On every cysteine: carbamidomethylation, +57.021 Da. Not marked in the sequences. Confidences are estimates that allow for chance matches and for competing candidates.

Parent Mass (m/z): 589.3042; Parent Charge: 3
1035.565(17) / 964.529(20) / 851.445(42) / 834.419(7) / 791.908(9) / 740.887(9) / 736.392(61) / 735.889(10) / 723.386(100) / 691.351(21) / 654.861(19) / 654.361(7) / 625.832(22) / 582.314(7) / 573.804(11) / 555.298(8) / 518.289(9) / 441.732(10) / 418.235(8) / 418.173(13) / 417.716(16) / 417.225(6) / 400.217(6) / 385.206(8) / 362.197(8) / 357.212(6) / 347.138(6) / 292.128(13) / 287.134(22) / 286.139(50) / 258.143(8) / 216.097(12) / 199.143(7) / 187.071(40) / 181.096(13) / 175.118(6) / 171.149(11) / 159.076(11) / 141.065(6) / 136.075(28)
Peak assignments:
m/z 175.118: y1 +R
m/z 418.235: y4 +ATA
m/z 555.298: y5 +H
m/z 723.386: y7 +PA
m/z 362.197: y7++
m/z 851.445: y8 +Q
m/z 964.529: y9 +I
m/z 1035.565: y10 +A
m/z 518.289: y10++
m/z 582.314: y11++ +Q
m/z 625.832: y12++ +S
m/z 691.351: y13++ +M
m/z 740.887: y14++ +V
m/z 187.071: b2 +GE
m/z 286.139: b3 +V
m/z 385.206: b4 +V
m/z 834.419: y8-NH3
m/z 417.225: y8-H2O++
m/z 417.716: y8-NH3++
m/z 573.804: y11-NH3++
m/z 159.076: a2
m/z 258.143: a3
m/z 357.212: a4
m/z 171.149: internal VV-CO
m/z 199.143: internal VV
m/z 216.097: internal SQ
m/z 287.134: internal SQA
m/z 347.138: internal MSQ
m/z 400.217: internal SQAI
m/z 418.173: internal MSQA
Ranked matches:
1. GEVVMSQAIQPAHATAR 0.99
Calculated monoisotopic mass: 1764.8941 Da | Bonds covered: 12 of 16 | Organism: Homo sapiens | Order not fixed by the main ion series: G1-E2, P11-A12, A14-A16

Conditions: Organism(s): Homo sapiens. Fragmentation = HCD.